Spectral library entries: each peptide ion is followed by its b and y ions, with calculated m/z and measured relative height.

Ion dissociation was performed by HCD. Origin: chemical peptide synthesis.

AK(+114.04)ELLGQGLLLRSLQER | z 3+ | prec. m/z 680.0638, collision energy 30
<pre>
175.119 3 = y1
314.182 10 = b2
443.225 8 = b3
507.806 1 = y8 2+
556.309 4 = b4
592.859 4 = y10 2+
656.888 3 = y11 2+
669.393 4 = b5
685.399 52 = y12 2+
741.941 40 = y13 2+
798.483 46 = y14 2+
863.005 100 = y15 2+
</pre>

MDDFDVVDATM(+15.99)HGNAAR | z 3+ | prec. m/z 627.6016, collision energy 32
<pre>
175.119 28 = y1
246.156 5 = y2
247.075 63 = b2
313.162 4 = y6 2+
317.193 5 = y3
362.102 82 = b3
386.680 5 = y7 2+
431.236 4 = y4
437.203 11 = y8 2+
472.722 33 = y9 2+
488.258 53 = y5
509.170 3 = b4
530.235 54 = y10 2+
579.770 100 = y11 2+
624.197 18 = b5
625.316 59 = y6
629.304 48 = y12 2+
686.817 64 = y13 2+
760.352 35 = y14 2+
772.352 16 = y7
817.865 39 = y15 2+
873.400 25 = y8
875.378 48 = y16 2+
944.437 24 = y9
1059.464 58 = y10
1158.532 32 = y11
</pre>

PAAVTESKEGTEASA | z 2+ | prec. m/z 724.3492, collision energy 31
<pre>
169.097 61 = b2
177.087 18 = y2
240.134 100 = b3
248.124 4 = y3
339.203 33 = b4
440.250 8 = b5
569.293 10 = b6
600.791 5 = b12 2+
636.309 6 = b13 2+
656.325 5 = b7
664.278 3 = y7
679.825 4 = b14 2+
784.420 3 = b8
792.373 7 = y8
879.405 16 = y9
913.463 3 = b9
1008.448 9 = y10
1071.532 2 = b11
1109.496 32 = y11
1200.574 2 = b12
1208.564 11 = y12
1271.611 2 = b13
1279.601 12 = y13
1350.638 5 = y14
</pre>

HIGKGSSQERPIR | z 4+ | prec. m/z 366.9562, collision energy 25
<pre>
175.119 10 = y1
218.637 5 = b4 2+
247.148 8 = b5 2+
251.150 19 = b2
271.182 6 = y4 2+
290.664 3 = b6 2+
308.172 10 = b3
324.846 5 = y8 3+
335.703 9 = y5 2+
360.856 5 = b10 3+
385.256 15 = y3
386.551 4 = y10 3+
399.733 15 = y6 2+
405.558 26 = y11 3+
430.902 2 = b12 3+
436.267 5 = b4
443.249 70 = y7 2+
462.730 2 = b9 2+
486.765 38 = y8 2+
515.275 100 = y9 2+
540.781 2 = b10 2+
579.323 4 = y10 2+
607.834 21 = y11 2+
</pre>

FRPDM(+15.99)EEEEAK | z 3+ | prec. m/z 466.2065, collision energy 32
<pre>
147.113 35 = y1
218.150 65 = y2
258.632 14 = b4 2+
304.177 52 = b2
332.150 15 = b5 2+
347.193 14 = y3
396.671 4 = b6 2+
401.230 2 = b3
476.235 40 = y4
516.257 100 = b4
547.221 4 = y9 2+
605.278 36 = y5
625.272 4 = y10 2+
663.292 25 = b5
734.320 25 = y6
792.334 12 = b6
881.356 2 = y7
921.377 2 = b7
996.383 2 = y8
1050.420 2 = b8
</pre>

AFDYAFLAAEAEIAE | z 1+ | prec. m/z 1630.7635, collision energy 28
<pre>
219.113 4 = b2
334.140 11 = b3
497.203 27 = b4
568.240 49 = b5
661.304 7 = y6
715.309 59 = b6
732.341 20 = y7
803.378 13 = y8
828.393 84 = b7
899.430 100 = b8
916.462 7 = y9
970.467 63 = b9
1099.510 54 = b10
1170.547 30 = b11
1299.589 19 = b12
1412.658 4 = y13
</pre>

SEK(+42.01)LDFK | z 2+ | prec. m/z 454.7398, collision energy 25
<pre>
147.113 11 = y1
217.082 36 = b2
294.181 65 = y2
346.703 11 = y5 2+
387.187 30 = b3
409.208 20 = y3
411.224 6 = y6 2+
500.271 5 = b4
522.292 35 = y4
615.298 11 = b5
692.398 100 = y5
762.367 1 = b6
821.440 7 = y6
</pre>

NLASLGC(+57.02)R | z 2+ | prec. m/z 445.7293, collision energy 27
<pre>
175.119 2 = y1
228.134 28 = b2
299.171 11 = b3
386.203 1 = b4
392.171 15 = y3
505.255 9 = y4
592.287 46 = y5
663.324 100 = y6
776.408 2 = y7
</pre>

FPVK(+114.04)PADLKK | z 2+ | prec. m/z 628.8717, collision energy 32
<pre>
147.113 27 = y1
245.128 27 = b2
275.208 17 = y2
344.197 11 = b3
388.292 27 = y3
457.277 7 = y7 2+
506.811 6 = y8 2+
555.338 100 = y9 2+
586.335 39 = b4
671.409 91 = y6
754.425 2 = b6
869.452 15 = b7
913.547 39 = y7
982.536 16 = b8
1012.615 28 = y8
1109.668 7 = y9
1110.631 7 = b9
</pre>

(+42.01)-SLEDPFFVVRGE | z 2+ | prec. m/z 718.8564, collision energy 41
<pre>
148.060 2 = y1
205.082 3 = y2
243.134 30 = b2
361.183 29 = y3
372.177 7 = b3
460.251 34 = y4
475.758 1 = y8 2+
487.203 3 = b4
559.320 34 = y5
584.256 4 = b5
706.388 43 = y6
731.325 2 = b6
853.457 23 = y7
950.509 100 = y8
1065.536 9 = y9
1194.579 2 = y10
</pre>

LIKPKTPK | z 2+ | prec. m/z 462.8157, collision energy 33
<pre>
147.113 19 = y1
227.175 13 = b2
244.166 3 = y2
349.732 70 = y6 2+
473.308 22 = y4
570.361 4 = y5
698.456 100 = y6
</pre>